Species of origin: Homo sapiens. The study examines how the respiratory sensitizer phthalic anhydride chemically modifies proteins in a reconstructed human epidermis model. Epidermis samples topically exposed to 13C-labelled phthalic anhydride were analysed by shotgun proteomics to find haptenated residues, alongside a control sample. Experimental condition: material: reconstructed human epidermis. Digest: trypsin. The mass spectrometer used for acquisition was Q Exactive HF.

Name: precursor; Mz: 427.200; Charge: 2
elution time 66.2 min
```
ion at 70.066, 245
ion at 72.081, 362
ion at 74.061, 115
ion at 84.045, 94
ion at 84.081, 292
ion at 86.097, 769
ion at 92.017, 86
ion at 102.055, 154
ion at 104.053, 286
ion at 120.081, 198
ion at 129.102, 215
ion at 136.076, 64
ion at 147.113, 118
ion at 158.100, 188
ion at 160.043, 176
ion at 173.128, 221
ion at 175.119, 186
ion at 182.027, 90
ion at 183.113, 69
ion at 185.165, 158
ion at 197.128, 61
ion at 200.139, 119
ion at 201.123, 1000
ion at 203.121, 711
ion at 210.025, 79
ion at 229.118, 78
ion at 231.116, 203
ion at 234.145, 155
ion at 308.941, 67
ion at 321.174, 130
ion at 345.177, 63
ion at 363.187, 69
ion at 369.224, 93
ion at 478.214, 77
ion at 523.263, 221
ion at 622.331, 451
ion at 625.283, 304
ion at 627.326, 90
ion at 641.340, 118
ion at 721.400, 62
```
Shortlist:
1) DIFDESK 99%
Modifications: none; Theoretical neutral mass: 852.3865 Da; Explained intensity: 44%; Backbone bonds with an ion: 5 of 6; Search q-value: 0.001
Annotated peaks:
y_1: 147.11
y_2: 234.15
y_3: 363.19
y_4: 478.21
y_5: 625.28
b_2: 229.12
y_1-H2O: 129.10
y_3-H2O: 345.18
a_2: 201.12
imm. E-H2O: 84.05
imm. K-NH3: 84.08
imm. L/I: 86.10
imm. E: 102.06
imm. F: 120.08